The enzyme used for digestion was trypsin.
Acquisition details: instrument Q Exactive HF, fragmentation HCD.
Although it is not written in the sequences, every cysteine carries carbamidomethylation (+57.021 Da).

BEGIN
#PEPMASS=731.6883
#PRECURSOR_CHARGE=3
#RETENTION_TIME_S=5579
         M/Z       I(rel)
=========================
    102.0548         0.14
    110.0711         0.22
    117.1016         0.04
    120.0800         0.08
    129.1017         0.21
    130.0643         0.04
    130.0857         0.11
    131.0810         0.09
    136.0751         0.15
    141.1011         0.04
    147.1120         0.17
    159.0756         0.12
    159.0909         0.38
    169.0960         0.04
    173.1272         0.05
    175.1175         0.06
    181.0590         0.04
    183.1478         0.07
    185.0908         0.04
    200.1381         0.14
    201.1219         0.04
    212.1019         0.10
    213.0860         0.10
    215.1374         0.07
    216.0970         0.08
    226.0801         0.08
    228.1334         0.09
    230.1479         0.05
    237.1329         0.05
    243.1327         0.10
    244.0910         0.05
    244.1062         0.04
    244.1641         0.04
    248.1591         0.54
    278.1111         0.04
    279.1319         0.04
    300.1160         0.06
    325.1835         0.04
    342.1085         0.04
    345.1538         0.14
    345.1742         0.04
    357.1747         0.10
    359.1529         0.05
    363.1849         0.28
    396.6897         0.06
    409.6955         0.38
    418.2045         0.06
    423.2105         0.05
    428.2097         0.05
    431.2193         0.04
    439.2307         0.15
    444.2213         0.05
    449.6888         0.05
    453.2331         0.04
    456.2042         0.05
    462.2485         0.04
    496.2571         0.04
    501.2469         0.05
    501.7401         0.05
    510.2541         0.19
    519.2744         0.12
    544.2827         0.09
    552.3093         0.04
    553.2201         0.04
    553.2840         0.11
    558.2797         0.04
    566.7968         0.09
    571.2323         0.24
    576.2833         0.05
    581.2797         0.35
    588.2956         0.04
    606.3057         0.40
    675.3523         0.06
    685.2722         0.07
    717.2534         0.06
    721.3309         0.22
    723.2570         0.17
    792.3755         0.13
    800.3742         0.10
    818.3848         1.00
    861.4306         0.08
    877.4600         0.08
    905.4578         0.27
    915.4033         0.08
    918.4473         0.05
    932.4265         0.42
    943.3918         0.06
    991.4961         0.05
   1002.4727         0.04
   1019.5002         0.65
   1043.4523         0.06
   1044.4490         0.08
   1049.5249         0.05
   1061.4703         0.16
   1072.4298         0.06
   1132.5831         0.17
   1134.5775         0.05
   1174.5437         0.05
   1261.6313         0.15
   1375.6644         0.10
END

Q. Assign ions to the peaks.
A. 147.1120 -> y1; 248.1591 -> y2; 363.1849 -> y3; 462.2485 -> y4; 519.2744 -> y5; 606.3057 -> y6; 721.3309 -> y7; 818.3848 -> y8; 409.6955 -> y8 2+; 932.4265 -> y9; 1061.4703 -> y10; 1174.5437 -> y11; 159.0756 -> b2; 345.1538 -> b3; 444.2213 -> b4; 581.2797 -> b5; 792.3755 -> b7; 396.6897 -> b7 2+; 905.4578 -> b8; 453.2331 -> b8 2+; 1019.5002 -> b9; 510.2541 -> b9 2+; 1132.5831 -> b10; 566.7968 -> b10 2+; 1261.6313 -> b11; 1375.6644 -> b12; 129.1017 -> y1-H2O; 130.0857 -> y1-NH3; 230.1479 -> y2-H2O; 345.1742 -> y3-H2O; 588.2956 -> y6-H2O; 800.3742 -> y8-H2O; 915.4033 -> y9-NH3; 1043.4523 -> y10-H2O; 1044.4490 -> y10-NH3; 1002.4727 -> b9-NH3; 501.2469 -> b9-H2O 2+; 501.7401 -> b9-NH3 2+; 558.2797 -> b10-NH3 2+; 131.0810 -> a2; 553.2840 -> a5; 877.4600 -> a8; 185.0908 -> int. PD-CO; 200.1381 -> int. NI-CO; 212.1019 -> int. PN; 213.0860 -> int. PD; 215.1374 -> int. LE-CO; 216.0970 -> int. EN-CO; 226.0801 -> int. EN-H2O; 228.1334 -> int. NI; 237.1329 -> int. VH; 243.1327 -> int. LE; 244.0910 -> int. EN; 244.1062 -> int. GW; 300.1160 -> int. PDS; 325.1835 -> int. PNI; 357.1747 -> int. NLE; 359.1529 -> int. DSGV; 423.2105 -> int. WVH; 439.2307 -> int. PNIN; 456.2042 -> int. PDSGV; 552.3093 -> int. PNINL; 571.2323 -> int. PDSGVD; 102.0548 -> imm(E); 110.0711 -> imm(H); 159.0909 -> imm(W)

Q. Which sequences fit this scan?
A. TGWVHPNINLENPDSGVDTK, near certain

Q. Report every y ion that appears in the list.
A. y1, y2, y3, y4, y5, y6, y7, y8, y9, y10 and y11.

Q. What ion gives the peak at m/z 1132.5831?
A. The peak at m/z 1132.5831 belongs to b10, i.e. the first 10 residues (TGWVHPNINL), charge 1+.